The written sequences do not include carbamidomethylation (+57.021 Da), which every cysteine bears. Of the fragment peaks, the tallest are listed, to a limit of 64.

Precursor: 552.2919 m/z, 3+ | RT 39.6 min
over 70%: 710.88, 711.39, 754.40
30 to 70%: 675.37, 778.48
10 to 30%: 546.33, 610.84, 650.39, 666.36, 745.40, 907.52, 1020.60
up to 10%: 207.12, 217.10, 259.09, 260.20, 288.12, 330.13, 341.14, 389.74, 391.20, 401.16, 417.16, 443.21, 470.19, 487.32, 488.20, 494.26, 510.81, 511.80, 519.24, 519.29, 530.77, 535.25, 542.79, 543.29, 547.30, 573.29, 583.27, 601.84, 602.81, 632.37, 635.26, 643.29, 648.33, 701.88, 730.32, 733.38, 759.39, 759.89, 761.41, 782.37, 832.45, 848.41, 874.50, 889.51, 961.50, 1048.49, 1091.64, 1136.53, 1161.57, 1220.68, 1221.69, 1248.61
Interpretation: FSAEEALEKYNLLK (99%)
Modified residues: none; Calculated monoisotopic mass: 1653.8614 Da; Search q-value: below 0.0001; Observed mass: 1653.854 Da
Fragment ions: b2-H2O at 217.10; internal EE at 259.09; y2 at 260.20; internal SAE at 288.12; internal AEE at 330.13; y6++ at 389.74; internal YNL at 391.20; internal AEEA at 401.16; internal SAEE at 417.16; internal EEAL at 443.21; y4 at 487.32; y8++ at 510.81; internal KYNL at 519.29; internal EKYN at 535.25; y9++ at 546.33; y10-H2O++ at 601.84; y10++ at 610.84; b6 at 635.26; y5 at 650.39; y11-H2O++ at 666.36; y11++ at 675.37; y12-H2O++ at 701.88; y12++ at 710.88; y12++ isotope at 711.39; y13-H2O++ at 745.40; y13++ at 754.40; y6 at 778.48; y7-H2O at 889.51; y7 at 907.52; y8 at 1020.60; y9 at 1091.64; y10 at 1220.68; y10 isotope at 1221.69

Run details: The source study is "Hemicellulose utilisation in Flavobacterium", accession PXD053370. Origin (species): Flavobacterium sp. F52. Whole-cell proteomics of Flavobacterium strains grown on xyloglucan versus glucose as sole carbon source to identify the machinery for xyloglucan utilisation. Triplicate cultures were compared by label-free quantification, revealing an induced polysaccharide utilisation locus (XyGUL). The sample: strain: DSM2064 (UW101); material: whole cells; medium: minimal A medium with glucose. Protein cleavage by trypsin. Data acquired on Orbitrap Fusion.